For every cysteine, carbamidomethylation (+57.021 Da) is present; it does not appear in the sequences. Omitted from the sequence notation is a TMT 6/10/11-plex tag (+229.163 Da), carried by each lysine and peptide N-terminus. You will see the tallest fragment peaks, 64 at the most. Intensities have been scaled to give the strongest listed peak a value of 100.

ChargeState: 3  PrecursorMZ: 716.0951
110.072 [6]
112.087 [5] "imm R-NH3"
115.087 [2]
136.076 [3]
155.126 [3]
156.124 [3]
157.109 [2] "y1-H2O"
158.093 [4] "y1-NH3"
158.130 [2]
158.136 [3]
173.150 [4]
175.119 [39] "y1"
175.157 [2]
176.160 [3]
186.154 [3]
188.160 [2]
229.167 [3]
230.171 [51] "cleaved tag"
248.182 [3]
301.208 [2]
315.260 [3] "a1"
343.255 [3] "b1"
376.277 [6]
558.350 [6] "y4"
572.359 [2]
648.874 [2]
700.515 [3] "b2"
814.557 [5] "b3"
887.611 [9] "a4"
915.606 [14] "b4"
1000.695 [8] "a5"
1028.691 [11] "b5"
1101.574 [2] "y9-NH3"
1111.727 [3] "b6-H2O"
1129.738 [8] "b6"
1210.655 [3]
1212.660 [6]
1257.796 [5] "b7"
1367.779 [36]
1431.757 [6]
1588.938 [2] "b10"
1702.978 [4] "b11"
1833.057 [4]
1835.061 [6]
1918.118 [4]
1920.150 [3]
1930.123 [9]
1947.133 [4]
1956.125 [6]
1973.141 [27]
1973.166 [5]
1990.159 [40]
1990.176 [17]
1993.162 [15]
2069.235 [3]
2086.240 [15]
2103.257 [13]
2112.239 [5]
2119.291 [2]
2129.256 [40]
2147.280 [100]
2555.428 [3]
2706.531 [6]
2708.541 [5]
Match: LKNTLTQTTENLRR (very high)
Elemental formula: C86[13C]8H166N26[15N]2O28
Calculated monoisotopic mass: 2145.2635 Da
Mass error: -0.0 ppm
Share of listed intensity explained: 30%
Cleavages seen: 10 of 13
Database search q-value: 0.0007

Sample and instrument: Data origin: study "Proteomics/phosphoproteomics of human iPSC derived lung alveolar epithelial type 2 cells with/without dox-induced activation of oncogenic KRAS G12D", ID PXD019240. Sample species: Homo sapiens. Conditions of this sample: strain: iPSC line with NKX2-1 GFP and SFTPC tdTomato reporters; material: iPSC-derived alveolar epithelial type 2 cells; genotype: doxycycline-inducible KRAS G12D in AAVS1; extract: whole proteome; tmt mix: doxycycline vs vehicle. Protease used: trypsin. Instrument: Q Exactive HF-X. Fragments with a clear isotope pattern were recalculated as singly charged ions.